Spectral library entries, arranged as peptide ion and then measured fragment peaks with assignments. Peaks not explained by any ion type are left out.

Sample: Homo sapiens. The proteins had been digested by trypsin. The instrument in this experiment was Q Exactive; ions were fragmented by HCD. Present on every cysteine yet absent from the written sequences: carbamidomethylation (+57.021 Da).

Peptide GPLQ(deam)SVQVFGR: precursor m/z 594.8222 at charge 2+
120.081 = 39.5 Imm-F
127.087 = 65.9 a2
155.081 = 100.0 b2
175.119 = 38.9 y1
232.140 = 16.3 y2
240.171 = 15.8 a3
268.165 = 20.3 b3
379.208 = 16.5 y3
397.208 = 11.8 b4
478.276 = 18.1 y4
606.332 = 49.0 y5
705.397 = 35.3 y6
792.437 = 100.0 y7
903.469 = 19.0 y8-18
921.482 = 67.4 y8
1034.568 = 34.9 y9
Estimated probability: 99%